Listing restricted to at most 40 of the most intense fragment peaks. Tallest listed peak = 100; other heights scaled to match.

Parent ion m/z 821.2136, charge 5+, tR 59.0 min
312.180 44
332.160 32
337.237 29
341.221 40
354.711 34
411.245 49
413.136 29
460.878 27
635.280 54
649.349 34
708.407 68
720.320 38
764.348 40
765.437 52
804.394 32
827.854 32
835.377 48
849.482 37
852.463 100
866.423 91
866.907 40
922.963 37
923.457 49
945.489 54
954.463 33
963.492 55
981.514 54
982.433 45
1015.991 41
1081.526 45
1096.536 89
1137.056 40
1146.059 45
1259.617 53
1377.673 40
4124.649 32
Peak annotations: y2 +HR (312.180), y3 +V (411.245), y6 +PSI (708.407), y6^2 (354.711), y7 +G (765.437), y8 +S (852.463), y9 +E (981.514), y10 +D (1096.536), y11 +Y (1259.617), y15^2 (866.423), y16^2 +I (922.963), y17^2 +W (1015.991), y9-H2O (963.492), b3-H2O (332.160), y16^2 13C (923.457)
Peptide call: YSVWVGGSILASLSTFQQM(ox)WISKQEYDESGPSIVHR
Assignment confidence: 0.65
Close rivals: YSVW(ox)VGGSILASLSTFQQMWISKQEYDESGPSIVHR [0.20]

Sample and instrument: Sample from Homo sapiens. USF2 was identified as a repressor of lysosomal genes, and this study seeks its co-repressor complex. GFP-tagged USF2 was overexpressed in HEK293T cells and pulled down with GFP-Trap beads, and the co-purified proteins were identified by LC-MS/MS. Sample conditions: strain: HEK293T; material: cells; genotype: overexpression of GFP-USF2; treatment: GFP-Trap pull-down (bait GFP-USF2); extract: GFP-Trap eluate. Digestion: trypsin. The peptide ions were fragmented by HCD; the mass spectrometer was Orbitrap Exploris 240.